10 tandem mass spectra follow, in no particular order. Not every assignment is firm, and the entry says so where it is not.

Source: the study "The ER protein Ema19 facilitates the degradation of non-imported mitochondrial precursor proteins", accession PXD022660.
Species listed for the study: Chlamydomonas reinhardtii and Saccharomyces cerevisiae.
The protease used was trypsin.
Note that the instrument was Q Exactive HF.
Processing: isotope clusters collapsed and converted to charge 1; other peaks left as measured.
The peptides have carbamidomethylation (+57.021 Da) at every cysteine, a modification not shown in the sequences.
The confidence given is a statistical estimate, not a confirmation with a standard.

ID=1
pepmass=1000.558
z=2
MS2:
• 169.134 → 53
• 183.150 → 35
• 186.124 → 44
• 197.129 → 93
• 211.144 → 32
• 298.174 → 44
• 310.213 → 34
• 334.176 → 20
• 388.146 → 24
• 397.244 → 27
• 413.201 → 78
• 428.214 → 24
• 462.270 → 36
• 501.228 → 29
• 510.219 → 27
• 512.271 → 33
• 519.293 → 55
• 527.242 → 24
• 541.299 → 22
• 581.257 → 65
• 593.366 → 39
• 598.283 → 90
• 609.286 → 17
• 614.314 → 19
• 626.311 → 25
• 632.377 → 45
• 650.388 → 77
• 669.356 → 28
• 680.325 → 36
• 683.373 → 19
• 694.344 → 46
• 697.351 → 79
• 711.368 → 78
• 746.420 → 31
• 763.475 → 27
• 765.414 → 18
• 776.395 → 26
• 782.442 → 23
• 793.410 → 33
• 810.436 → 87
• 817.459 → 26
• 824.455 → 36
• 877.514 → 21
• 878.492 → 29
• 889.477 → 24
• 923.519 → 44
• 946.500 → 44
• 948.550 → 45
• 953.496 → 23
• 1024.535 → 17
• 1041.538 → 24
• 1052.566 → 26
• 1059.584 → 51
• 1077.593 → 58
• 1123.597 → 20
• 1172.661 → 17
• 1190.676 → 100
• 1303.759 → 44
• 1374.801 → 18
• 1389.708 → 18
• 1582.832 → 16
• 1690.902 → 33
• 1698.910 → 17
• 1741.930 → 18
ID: VPLSDNAIIEANLGKYGIL [99%]
Modified residues: none
Share of listed intensity explained: 69%
Precursor neutral mass: 1999.101 Da
Cleavage: one end was not made by the enzyme
Assignments:
| m/z | ion |
|---|---|
| 169.134 | a2 |
| 183.150 | internal-PL-CO |
| 186.124 | internal-GK |
| 197.129 | b2 |
| 211.144 | internal-PL |
| 298.174 | internal-PLS |
| 310.213 | b3 |
| 334.176 | internal-YGI |
| 388.146 | internal-SDNA |
| 397.244 | b4 |
| 413.201 | internal-PLSD |
| 428.214 | internal-IEAN |
| 462.270 | internal-LGKY |
| 512.271 | b5 |
| 527.242 | internal-PLSDN |
| 593.366 | y5 |
| 598.283 | internal-PLSDNA |
| 609.286 | b6-NH3 |
| 626.311 | b6 |
| 650.388 | y6 |
| 669.356 | a7 |
| 680.325 | b7-NH3 |
| 697.351 | b7 |
| 763.475 | y7 |
| 782.442 | a8 |
| 793.410 | b8-NH3 |
| 810.436 | b8 |
| 877.514 | y8 |
| 923.519 | b9 |
| 948.550 | y9 |
| 1052.566 | b10 |
| 1059.584 | y10-H2O |
| 1077.593 | y10 |
| 1123.597 | b11 |
| 1172.661 | y11-H2O |
| 1190.676 | y11 |
| 1303.759 | y12 |
| 1374.801 | y13 |
| 1690.902 | y16 |
| 1698.910 | b16 |

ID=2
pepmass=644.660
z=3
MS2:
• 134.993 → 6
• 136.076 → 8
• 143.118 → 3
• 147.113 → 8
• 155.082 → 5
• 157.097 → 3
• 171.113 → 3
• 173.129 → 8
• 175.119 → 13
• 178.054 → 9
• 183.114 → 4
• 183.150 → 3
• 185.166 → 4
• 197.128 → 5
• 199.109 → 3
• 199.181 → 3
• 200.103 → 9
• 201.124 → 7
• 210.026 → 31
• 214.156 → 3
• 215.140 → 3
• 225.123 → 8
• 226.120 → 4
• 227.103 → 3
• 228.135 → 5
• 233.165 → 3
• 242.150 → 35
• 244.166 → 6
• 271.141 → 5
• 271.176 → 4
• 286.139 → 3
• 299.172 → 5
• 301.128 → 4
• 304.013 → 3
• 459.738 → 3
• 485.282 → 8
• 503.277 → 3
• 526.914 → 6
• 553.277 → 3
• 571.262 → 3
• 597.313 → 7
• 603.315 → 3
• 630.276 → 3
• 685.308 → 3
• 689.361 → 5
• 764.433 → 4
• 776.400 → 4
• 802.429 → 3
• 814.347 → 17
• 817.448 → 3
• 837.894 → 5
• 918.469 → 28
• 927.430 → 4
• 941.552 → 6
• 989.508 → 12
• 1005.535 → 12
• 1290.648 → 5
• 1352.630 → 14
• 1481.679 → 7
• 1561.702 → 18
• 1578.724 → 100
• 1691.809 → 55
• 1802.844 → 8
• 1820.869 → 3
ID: YHQAANEIPGSPIFIM[Oxidation]K [55%] or other [45%]
Precursor neutral mass: 1930.958 Da
Assignments:
| m/z | ion |
|---|---|
| 136.076 | Y immonium |
| 147.113 | y1 |
| 286.139 | b5++ |
| 301.128 | b2 |
| 503.277 | y9++ |
| 571.262 | b5 |
| 685.308 | b6 |
| 764.433 | y6 |
| 814.347 | b7 |
| 927.430 | b8 |
| 1005.535 | y9 |

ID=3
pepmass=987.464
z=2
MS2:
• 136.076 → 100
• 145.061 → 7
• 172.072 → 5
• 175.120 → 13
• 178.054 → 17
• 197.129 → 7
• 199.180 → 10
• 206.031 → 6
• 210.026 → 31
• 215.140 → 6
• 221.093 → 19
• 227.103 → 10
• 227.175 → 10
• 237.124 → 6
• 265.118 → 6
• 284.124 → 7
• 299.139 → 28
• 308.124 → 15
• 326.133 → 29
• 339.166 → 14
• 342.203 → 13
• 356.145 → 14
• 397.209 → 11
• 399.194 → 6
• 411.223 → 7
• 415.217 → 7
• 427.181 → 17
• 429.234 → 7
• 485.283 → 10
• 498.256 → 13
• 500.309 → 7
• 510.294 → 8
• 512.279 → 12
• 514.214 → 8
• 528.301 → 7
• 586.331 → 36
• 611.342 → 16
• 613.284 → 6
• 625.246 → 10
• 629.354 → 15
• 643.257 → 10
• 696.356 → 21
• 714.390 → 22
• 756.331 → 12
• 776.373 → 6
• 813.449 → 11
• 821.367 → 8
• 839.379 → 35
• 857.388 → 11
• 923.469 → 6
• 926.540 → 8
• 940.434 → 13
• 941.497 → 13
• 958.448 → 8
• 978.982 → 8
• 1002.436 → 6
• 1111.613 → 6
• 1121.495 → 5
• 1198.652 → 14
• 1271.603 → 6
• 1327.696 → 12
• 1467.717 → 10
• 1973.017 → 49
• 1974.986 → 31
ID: LLDSVTPEEASELTYYGS [90%]
Modified residues: none
Share of listed intensity explained: 36%
Precursor neutral mass: 1972.913 Da
Cleavage: one end was not made by the enzyme
Assignments:
| m/z | ion |
|---|---|
| 136.076 | Y immonium |
| 145.061 | y2-H2O |
| 199.180 | a2 |
| 227.175 | b2 |
| 308.124 | y3-H2O |
| 326.133 | y3 |
| 342.203 | b3 |
| 356.145 | internal-PEE |
| 411.223 | b4-H2O |
| 415.217 | internal-LDSV |
| 427.181 | internal-PEEA |
| 429.234 | b4 |
| 500.309 | a5 |
| 510.294 | b5-H2O |
| 514.214 | internal-PEEAS |
| 528.301 | b5 |
| 611.342 | b6-H2O |
| 629.354 | b6 |
| 643.257 | internal-PEEASE |
| 1271.603 | b12 |
| 1467.717 | b14-H2O |

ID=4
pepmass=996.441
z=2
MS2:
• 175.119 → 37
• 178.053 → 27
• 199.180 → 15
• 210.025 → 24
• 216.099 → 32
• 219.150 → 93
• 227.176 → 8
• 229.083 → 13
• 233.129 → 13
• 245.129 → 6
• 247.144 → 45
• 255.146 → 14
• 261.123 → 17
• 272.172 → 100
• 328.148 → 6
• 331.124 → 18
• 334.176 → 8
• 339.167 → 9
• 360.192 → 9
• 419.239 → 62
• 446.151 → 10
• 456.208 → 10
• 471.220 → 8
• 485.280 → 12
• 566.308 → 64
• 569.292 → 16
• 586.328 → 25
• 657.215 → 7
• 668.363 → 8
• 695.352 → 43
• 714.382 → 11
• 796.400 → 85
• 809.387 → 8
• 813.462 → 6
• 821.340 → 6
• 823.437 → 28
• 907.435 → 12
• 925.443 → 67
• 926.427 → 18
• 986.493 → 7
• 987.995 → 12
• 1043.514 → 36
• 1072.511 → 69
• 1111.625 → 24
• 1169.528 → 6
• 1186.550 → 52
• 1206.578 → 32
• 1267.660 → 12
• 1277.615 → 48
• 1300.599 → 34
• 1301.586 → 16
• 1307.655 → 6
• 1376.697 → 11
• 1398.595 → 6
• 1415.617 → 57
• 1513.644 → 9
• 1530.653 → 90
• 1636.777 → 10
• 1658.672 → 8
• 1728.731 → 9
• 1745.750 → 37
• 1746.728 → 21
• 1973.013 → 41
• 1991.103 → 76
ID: FVSQDDNNFETEFFPR [99%]
Modified residues: none
Share of listed intensity explained: 61%
Precursor neutral mass: 1990.867 Da
Cleavage: one end was not made by the enzyme
Assignments:
| m/z | ion |
|---|---|
| 175.119 | y1 |
| 216.099 | internal-SQ |
| 219.150 | a2 |
| 245.129 | internal-FP |
| 247.144 | b2 |
| 255.146 | y2-NH3 |
| 272.172 | y2 |
| 331.124 | internal-SQD |
| 334.176 | b3 |
| 419.239 | y3 |
| 446.151 | internal-SQDD |
| 566.308 | y4 |
| 695.352 | y5 |
| 796.400 | y6 |
| 821.340 | y13-NH3++ |
| 907.435 | y7-H2O |
| 925.443 | y7 |
| 1072.511 | y8 |
| 1169.528 | y9-NH3 |
| 1186.550 | y9 |
| 1300.599 | y10 |
| 1398.595 | y11-NH3 |
| 1415.617 | y11 |
| 1530.653 | y12 |
| 1728.731 | y14-NH3 |
| 1745.750 | y14 |

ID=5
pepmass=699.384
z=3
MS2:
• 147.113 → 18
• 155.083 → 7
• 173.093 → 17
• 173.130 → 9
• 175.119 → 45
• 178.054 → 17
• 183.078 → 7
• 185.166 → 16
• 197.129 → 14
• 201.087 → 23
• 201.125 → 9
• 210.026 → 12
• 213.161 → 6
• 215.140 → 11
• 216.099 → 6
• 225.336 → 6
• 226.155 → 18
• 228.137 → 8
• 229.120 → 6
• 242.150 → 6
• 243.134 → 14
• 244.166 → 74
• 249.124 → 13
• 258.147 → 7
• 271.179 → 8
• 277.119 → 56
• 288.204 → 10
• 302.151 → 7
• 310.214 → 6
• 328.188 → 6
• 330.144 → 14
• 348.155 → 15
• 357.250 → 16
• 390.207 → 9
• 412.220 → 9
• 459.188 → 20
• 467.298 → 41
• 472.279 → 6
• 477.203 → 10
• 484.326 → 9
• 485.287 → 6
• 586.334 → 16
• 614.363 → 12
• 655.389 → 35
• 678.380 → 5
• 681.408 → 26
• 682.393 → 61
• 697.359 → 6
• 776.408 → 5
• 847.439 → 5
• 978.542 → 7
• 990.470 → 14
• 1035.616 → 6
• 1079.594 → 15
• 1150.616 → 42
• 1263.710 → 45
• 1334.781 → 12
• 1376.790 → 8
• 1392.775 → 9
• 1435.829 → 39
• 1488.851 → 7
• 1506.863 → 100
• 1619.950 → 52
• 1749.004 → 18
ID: EAFEIATSGRPGPVLVDLPK [99%]
Modified residues: none
Share of listed intensity explained: 41%
Precursor neutral mass: 2095.130 Da
Cleavage: one end was not made by the enzyme
Assignments:
| m/z | ion |
|---|---|
| 147.113 | y1 |
| 173.093 | a2 |
| 183.078 | b2-H2O |
| 201.087 | b2 |
| 226.155 | y2-H2O |
| 244.166 | y2 |
| 310.214 | internal-PVL |
| 328.188 | internal-LVD |
| 330.144 | b3-H2O |
| 348.155 | b3 |
| 357.250 | y3 |
| 459.188 | b4-H2O |
| 472.279 | y4 |
| 477.203 | b4 |
| 1334.781 | y13 |
| 1435.829 | y14 |
| 1488.851 | y15-H2O |
| 1506.863 | y15 |
| 1619.950 | y16 |
| 1749.004 | y17 |

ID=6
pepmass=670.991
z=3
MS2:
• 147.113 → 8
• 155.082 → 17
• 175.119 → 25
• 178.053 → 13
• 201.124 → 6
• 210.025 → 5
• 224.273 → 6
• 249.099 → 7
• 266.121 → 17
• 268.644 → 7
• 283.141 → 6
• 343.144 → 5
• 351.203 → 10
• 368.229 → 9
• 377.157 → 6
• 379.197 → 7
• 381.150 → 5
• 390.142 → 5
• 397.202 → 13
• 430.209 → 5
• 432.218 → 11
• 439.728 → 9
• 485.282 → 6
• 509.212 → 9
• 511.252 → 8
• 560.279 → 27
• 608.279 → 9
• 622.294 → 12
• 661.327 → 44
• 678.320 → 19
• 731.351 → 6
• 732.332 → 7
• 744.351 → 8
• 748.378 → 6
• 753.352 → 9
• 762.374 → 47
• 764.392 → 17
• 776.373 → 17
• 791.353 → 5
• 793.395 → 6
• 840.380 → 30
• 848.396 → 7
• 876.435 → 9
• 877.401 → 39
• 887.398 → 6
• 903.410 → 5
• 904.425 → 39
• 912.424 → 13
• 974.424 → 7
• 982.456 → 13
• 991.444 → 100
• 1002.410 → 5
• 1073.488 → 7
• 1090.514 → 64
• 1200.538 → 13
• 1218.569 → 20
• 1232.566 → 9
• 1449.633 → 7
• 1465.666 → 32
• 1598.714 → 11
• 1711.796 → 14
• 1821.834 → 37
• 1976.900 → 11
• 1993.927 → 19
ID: [Carbamyl]-KQIDQHQVNDTTQQER [90%]
Modified residues: carbamylation on the N-terminus
Share of listed intensity explained: 63%
Precursor neutral mass: 2009.951 Da
Assignments:
| m/z | ion |
|---|---|
| 175.119 | y1 |
| 283.141 | b2-NH3 |
| 381.150 | internal-DQH |
| 397.202 | b6++ |
| 432.218 | y3 |
| 509.212 | internal-DQHQ |
| 511.252 | b4-NH3 |
| 560.279 | y4 |
| 661.327 | y5 |
| 678.320 | y11++ |
| 762.374 | y6 |
| 776.373 | b6-NH3 |
| 791.353 | y13-NH3++ |
| 793.395 | b6 |
| 877.401 | y7 |
| 904.425 | b7-NH3 |
| 974.424 | y8-NH3 |
| 991.444 | y8 |
| 1073.488 | y9-NH3 |
| 1090.514 | y9 |
| 1218.569 | y10 |
| 1232.566 | b10-NH3 |
| 1465.666 | y12-H2O |
| 1598.714 | y13 |
| 1711.796 | y14 |
| 1821.834 | y15-H2O |

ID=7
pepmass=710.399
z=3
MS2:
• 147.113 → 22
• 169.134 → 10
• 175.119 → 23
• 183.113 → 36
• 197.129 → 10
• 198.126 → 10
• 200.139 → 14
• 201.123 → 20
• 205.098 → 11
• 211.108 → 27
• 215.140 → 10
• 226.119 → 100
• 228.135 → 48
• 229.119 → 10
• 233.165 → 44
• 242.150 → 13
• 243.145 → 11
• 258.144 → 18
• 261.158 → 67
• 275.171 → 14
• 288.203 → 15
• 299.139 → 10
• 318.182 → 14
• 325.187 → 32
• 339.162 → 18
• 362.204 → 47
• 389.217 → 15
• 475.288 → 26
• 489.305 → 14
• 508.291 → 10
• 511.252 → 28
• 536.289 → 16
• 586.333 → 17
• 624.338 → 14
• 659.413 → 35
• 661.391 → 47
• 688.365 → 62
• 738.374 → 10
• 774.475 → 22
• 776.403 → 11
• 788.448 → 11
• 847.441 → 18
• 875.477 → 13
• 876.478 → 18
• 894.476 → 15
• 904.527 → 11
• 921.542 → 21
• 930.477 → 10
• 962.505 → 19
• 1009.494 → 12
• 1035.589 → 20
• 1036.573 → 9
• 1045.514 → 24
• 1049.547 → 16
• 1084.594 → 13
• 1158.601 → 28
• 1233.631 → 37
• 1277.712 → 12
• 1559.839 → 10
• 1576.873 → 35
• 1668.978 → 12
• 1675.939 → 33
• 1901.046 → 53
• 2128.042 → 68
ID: LNPQVADINKNFLSVITNK via the M+1 peak [99%]
Modified residues: none
Share of listed intensity explained: 41%
Precursor neutral mass: 2128.175 Da (M+1 peak)
Assignments:
| m/z | ion |
|---|---|
| 147.113 | y1 |
| 200.139 | a2 |
| 211.108 | b2-NH3 |
| 228.135 | b2 |
| 243.145 | y2-H2O |
| 261.158 | y2 |
| 325.187 | b3 |
| 362.204 | y3 |
| 475.288 | y4 |
| 511.252 | internal-PQVAD |
| 624.338 | internal-PQVADI |
| 661.391 | y6 |
| 738.374 | b7 |
| 774.475 | y7 |
| 875.477 | b16-NH3++ |
| 921.542 | y8 |
| 1035.589 | y9 |
| 1277.712 | y11 |
| 1559.839 | y14-NH3 |
| 1576.873 | y14 |
| 1675.939 | y15 |
| 1901.046 | y17 |

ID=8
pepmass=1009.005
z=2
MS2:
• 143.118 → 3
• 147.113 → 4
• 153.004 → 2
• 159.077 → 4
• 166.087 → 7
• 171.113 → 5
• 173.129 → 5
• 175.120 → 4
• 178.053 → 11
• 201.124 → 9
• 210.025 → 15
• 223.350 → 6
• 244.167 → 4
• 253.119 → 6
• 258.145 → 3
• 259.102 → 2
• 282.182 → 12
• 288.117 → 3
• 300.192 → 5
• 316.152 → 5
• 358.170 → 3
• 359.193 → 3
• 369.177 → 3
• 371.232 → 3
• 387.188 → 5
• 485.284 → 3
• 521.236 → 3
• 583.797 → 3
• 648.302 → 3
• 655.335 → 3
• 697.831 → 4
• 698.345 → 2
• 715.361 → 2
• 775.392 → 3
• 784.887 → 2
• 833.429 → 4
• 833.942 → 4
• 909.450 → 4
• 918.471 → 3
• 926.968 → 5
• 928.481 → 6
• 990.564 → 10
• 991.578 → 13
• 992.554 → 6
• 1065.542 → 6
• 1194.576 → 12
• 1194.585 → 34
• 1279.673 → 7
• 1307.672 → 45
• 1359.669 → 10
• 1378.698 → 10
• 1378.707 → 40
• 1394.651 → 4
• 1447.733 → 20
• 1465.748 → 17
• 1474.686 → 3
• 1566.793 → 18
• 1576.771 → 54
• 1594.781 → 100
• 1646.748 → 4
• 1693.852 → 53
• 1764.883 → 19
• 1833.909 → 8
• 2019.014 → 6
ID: LSVATADNRHEIASEVASF [99%]
Modified residues: none
Share of listed intensity explained: 76%
Precursor neutral mass: 2015.995 Da
Cleavage: one end was not made by the enzyme
Assignments:
| m/z | ion |
|---|---|
| 143.118 | internal-VA-CO |
| 159.077 | internal-AS |
| 166.087 | y1 |
| 171.113 | internal-VA |
| 173.129 | a2 |
| 201.124 | b2 |
| 253.119 | y2 |
| 258.145 | internal-SVA |
| 282.182 | b3-H2O |
| 288.117 | internal-TAD |
| 300.192 | b3 |
| 316.152 | internal-SEV |
| 359.193 | internal-SVAT |
| 371.232 | b4 |
| 387.188 | internal-ASEV |
| 928.481 | b9 |
| 1065.542 | b10 |
| 1194.585 | b11 |
| 1279.673 | a12 |
| 1307.672 | b12 |
| 1359.669 | y12 |
| 1378.707 | b13 |
| 1447.733 | b14-H2O |
| 1465.748 | b14 |
| 1474.686 | y13 |
| 1566.793 | a15 |
| 1576.771 | b15-H2O |
| 1594.781 | b15 |
| 1646.748 | y15 |
| 1693.852 | b16 |
| 1764.883 | b17 |
| 1833.909 | b18-H2O |

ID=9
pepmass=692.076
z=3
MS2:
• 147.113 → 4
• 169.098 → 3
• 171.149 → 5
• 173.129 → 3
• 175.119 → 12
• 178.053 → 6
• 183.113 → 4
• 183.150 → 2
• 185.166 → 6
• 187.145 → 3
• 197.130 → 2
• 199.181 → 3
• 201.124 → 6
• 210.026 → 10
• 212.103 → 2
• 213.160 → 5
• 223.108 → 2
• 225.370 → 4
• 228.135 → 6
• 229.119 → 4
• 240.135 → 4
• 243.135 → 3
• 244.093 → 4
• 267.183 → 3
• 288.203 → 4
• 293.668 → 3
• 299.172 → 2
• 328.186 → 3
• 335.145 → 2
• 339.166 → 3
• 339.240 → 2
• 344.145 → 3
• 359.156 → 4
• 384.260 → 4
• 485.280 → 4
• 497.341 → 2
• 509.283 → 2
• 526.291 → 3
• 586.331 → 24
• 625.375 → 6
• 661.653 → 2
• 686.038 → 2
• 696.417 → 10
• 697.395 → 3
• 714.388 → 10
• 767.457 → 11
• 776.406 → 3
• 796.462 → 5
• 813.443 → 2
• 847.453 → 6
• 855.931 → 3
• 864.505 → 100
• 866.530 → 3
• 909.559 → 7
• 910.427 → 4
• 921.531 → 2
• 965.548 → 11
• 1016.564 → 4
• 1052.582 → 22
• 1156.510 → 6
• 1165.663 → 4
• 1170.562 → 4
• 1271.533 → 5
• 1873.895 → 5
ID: [Carbamyl]-KLVIGQGGLLSTPAASHIIR [80%] or K[Carbamyl]LVIGQGGLLSTPAASHIIR [5%] or other [15%]
Precursor neutral mass: 2073.206 Da
Assignments (top candidate):
| m/z | ion |
|---|---|
| 169.098 | internal-PA |
| 173.129 | internal-LS-CO |
| 175.119 | y1 |
| 183.113 | internal-LS-H2O |
| 185.166 | internal-LV-CO |
| 201.124 | internal-LS |
| 213.160 | internal-LV |
| 228.135 | internal-GGL |
| 240.135 | internal-PAA |
| 267.183 | b2-H2O |
| 288.203 | y2 |
| 299.172 | internal-IGQ |
| 384.260 | b3 |
| 497.341 | b4 |
| 625.375 | y5 |
| 696.417 | y6 |
| 767.457 | y7 |
| 796.462 | b8 |
| 864.505 | y8 |
| 909.559 | b9 |
| 965.548 | y9 |
| 1052.582 | y10 |
| 1165.663 | y11 |

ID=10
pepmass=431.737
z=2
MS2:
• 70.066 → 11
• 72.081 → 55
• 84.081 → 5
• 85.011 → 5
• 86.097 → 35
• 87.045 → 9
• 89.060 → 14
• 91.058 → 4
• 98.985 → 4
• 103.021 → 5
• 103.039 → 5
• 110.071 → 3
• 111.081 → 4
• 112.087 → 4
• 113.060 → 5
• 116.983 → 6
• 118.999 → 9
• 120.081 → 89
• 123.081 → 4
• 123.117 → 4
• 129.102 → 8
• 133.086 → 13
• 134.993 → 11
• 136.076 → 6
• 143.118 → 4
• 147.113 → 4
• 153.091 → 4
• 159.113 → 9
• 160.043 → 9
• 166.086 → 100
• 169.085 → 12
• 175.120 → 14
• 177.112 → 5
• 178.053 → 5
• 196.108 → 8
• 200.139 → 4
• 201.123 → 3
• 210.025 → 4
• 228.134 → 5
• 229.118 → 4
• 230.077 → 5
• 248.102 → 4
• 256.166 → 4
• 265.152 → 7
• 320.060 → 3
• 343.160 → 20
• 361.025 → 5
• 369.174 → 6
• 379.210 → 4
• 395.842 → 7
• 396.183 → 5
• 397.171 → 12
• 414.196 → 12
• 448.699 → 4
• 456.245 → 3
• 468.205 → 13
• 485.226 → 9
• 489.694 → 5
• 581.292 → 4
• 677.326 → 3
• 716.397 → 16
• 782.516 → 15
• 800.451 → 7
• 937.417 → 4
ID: IDNLAAVF [95%]
Modified residues: none
Share of listed intensity explained: 51%
Precursor neutral mass: 861.459 Da
Cleavage: one end was not made by the enzyme
Assignments:
| m/z | ion |
|---|---|
| 72.081 | V immonium |
| 86.097 | L/I immonium |
| 120.081 | F immonium |
| 166.086 | y1 |
| 200.139 | internal-NL-CO |
| 201.123 | a2 |
| 228.134 | internal-NL |
| 229.118 | b2 |
| 230.077 | internal-DN |
| 256.166 | internal-LAA |
| 265.152 | y2 |
| 343.160 | b3 |
| 414.196 | internal-DNLA |
| 456.245 | b4 |
| 581.292 | b6-NH3 |